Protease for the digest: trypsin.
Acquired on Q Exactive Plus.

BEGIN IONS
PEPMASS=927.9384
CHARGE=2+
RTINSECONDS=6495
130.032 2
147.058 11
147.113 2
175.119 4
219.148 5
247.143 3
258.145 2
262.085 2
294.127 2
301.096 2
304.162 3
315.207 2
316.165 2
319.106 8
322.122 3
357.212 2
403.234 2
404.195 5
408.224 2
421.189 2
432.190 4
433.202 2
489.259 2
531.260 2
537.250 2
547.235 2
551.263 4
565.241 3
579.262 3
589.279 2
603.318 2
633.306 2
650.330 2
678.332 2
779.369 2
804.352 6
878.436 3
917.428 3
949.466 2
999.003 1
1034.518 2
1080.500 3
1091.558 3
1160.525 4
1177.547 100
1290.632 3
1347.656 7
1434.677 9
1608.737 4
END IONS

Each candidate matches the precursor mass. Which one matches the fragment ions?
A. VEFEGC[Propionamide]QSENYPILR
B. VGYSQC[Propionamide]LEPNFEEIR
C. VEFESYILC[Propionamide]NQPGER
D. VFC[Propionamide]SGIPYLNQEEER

(D)

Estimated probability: 90%
Matched peaks: 175.12 y1; 219.15 a2; 247.14 b2; 258.15 internal-SGI; 262.09 internal-C[Propionamide]S; 294.13 internal-FC[Propionamide]-CO; 301.10 internal-C[Propionamide]SG-H2O; 304.16 y2; 319.11 internal-C[Propionamide]SG; 322.12 internal-FC[Propionamide]; 421.19 b3; 432.19 internal-C[Propionamide]SGI; 433.20 y3; 537.25 a5; 547.24 b5-H2O; 565.24 b5; 589.28 y9^2+; 650.33 a6; 678.33 b6; 804.35 y6; 917.43 y7; 1080.50 y8; 1160.53 y9-NH3; 1177.55 y9; 1290.63 y10; 1347.66 y11; 1434.68 y12; 1608.74 y13